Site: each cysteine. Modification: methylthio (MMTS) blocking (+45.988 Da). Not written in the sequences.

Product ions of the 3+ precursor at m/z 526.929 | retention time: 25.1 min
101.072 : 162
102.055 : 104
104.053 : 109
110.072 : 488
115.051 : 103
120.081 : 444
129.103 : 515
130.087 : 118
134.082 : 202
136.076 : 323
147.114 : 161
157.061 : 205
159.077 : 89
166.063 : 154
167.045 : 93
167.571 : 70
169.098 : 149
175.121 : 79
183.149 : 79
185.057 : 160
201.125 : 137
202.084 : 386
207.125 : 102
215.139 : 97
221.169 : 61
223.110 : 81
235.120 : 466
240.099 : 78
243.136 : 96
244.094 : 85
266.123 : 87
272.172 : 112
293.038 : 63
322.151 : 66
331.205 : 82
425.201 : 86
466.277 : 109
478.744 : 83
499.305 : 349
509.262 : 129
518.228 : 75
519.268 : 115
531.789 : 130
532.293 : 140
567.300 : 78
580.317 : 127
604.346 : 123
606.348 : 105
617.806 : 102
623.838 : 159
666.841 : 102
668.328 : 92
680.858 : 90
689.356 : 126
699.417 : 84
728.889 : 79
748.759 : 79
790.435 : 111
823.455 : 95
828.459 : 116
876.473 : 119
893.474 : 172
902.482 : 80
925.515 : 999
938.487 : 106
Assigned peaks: 102.055: E immonium; 104.053: M immonium; 110.072: H immonium; 175.121: y1; 185.057: b2-NH3; 202.084: b2; 322.151: int(SPH); 499.305: y4; 531.789: y9++; 532.293: y9++ iso1; 580.317: y10++; 623.838: y11++; 689.356: y12++; 699.417: y6; 828.459: y7; 925.515: y8
Peptide call: SNMSPHPESLPINR, probability 0.99
Calculated mass: 1577.7620 Da
Share of listed intensity explained: 36%
Bond coverage: 9 of 13
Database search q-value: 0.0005
From protein: Biotin synthase, mitochondrial (BIO2, P32451)
Position in protein: 258-271
Organism: Saccharomyces cerevisiae
Measured neutral mass: 1577.765 Da
Specificity: one end was not made by the enzyme
Residues whose order the peaks leave open: S1-N2, S9-L10, P11-N13

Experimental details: The biological source of the sample is Saccharomyces cerevisiae. Digestion was done with trypsin.